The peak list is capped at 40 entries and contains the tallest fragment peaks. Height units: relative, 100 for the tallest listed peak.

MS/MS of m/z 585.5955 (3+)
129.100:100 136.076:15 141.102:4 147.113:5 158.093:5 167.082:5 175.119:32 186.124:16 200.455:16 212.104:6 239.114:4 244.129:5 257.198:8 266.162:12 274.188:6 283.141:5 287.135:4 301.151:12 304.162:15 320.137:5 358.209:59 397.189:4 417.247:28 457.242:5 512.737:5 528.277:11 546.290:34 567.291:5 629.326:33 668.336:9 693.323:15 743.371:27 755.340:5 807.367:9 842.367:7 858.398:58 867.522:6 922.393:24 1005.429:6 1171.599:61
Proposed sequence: GKDGVGATM(ox)DNM(ox)ELER - 99%
Modified residues: oxidation on M9 and oxidation on M12
Molecular formula: C68H115N21O29S2
Mass error: +2.0 ppm
Bonds covered: 10 of 15
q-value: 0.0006
Precursor neutral mass: 1753.765 Da
Peak identities:
- y1-NH3, 158.093
- y1, 175.119
- b2, 186.124
- b3-H2O, 283.141
- y2-NH3, 287.135
- b3, 301.151
- y2, 304.162
- y3, 417.247
- b5, 457.242
- y4-H2O, 528.277
- y4, 546.290
- b7-H2O, 567.291
- y5-CH4SO, 629.326
- b8-H2O, 668.336
- y5, 693.323
- y6-CH4SO, 743.371
- y6, 807.367
- y7-CH4SO, 858.398
- y7, 922.393
- y8-CH4SO, 1005.429

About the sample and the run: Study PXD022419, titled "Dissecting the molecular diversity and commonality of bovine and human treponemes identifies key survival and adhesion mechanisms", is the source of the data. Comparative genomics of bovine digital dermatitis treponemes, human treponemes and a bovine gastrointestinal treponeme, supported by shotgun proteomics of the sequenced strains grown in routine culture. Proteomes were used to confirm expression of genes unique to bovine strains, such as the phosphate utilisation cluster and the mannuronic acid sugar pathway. Sample conditions: organism: Treponema phagedenis; material: cell pellet. The protease used was trypsin. The experiment used Q Exactive as its mass spectrometer.